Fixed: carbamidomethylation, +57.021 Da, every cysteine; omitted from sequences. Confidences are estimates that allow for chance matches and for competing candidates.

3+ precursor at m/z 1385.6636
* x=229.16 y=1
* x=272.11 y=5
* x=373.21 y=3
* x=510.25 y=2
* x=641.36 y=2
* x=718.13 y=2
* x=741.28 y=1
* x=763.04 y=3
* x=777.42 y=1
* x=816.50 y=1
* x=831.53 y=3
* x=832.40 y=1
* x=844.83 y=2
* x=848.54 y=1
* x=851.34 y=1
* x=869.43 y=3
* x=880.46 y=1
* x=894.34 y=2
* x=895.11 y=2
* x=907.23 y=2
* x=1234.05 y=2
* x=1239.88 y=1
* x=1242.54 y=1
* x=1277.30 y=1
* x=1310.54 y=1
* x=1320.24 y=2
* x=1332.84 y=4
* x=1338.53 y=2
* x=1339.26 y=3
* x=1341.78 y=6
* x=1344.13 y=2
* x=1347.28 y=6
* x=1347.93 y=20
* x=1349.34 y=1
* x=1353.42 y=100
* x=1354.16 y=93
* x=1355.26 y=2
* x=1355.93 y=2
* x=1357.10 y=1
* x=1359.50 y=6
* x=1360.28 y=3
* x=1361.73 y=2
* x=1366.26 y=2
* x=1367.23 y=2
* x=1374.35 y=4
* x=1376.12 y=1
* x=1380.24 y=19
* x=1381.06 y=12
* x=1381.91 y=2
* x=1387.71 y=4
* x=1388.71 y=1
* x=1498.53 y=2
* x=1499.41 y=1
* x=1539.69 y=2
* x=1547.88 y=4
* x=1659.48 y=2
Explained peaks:
- y2 +PR, 272.11
- y3 +T, 373.21
- y7, 869.43
- y27-H3PO4++, 1498.53
- precursor-H3PO4+++, 1353.42
Ranked matches:
1. EVLPASPRPDQSRPTGVPTPTSVLSCPS(ph)YEEVMHTPR (25%)
2. EVLPASPRPDQSRPTGVPTPTSVLS(ph)CPSYEEVMHTPR (20%)
3. EVLPASPRPDQSRPTGVPTPTS(ph)VLSCPSYEEVMHTPR (15%)
4. EVLPASPRPDQSRPTGVPT(ph)PTSVLSCPSYEEVMHTPR (15%)
Measured neutral mass: 4153.969 Da

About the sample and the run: The digest was prepared with trypsin. The spectra were recorded with HCD fragmentation. Fragment m/z values are accurate only to about 0.5.